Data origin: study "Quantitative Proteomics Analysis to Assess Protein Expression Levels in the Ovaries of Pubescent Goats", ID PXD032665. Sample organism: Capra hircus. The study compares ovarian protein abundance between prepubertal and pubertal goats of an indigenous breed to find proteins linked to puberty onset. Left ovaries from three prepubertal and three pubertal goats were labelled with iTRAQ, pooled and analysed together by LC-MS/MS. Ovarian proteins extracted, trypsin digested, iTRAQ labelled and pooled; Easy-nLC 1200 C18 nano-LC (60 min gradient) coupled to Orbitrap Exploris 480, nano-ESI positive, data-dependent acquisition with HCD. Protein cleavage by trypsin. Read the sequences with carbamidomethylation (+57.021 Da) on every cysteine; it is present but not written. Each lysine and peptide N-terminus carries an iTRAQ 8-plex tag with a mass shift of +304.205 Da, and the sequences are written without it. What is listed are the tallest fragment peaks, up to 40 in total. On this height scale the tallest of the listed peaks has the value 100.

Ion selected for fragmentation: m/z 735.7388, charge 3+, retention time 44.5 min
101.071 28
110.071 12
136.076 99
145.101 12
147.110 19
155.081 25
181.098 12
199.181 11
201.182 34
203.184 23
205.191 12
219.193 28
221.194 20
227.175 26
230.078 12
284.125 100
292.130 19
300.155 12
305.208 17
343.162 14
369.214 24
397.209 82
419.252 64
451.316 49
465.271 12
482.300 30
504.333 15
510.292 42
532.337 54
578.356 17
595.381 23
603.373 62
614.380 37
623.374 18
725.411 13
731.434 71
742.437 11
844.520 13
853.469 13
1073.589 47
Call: NLAQLNDVYQQYK [99%]
Theoretical neutral mass: 2204.2051 Da | Precursor error: -4.8 ppm | Backbone bonds with an ion: 9 of 12 | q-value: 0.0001 | Observed mass: 2204.195 Da | Stretches of unproven order: N6-D7, V8-Q10
Labelled peaks:
101.071 28 immonium Q
110.071 12 ?
136.076 99 immonium Y
145.101 12 ?
147.110 19 ?
155.081 25 ?
181.098 12 ?
199.181 11 ?
201.182 34 ?
203.184 23 ?
205.191 12 ?
219.193 28 ?
221.194 20 ?
227.175 26 ?
230.078 12 internal-ND
284.125 100 ?
292.130 19 internal-YQ
300.155 12 ?
305.208 17 ?
343.162 14 internal-LND
369.214 24 ?
397.209 82 ?
419.252 64 b1
451.316 49 y1
465.271 12 ?
482.300 30 ?
504.333 15 ?
510.292 42 ?
532.337 54 b2
578.356 17 ?
595.381 23 ?
603.373 62 b3
614.380 37 y2
623.374 18 ?
725.411 13 y3-NH3
731.434 71 b4
742.437 11 y3
844.520 13 b5
853.469 13 y4-NH3
1073.589 47 b7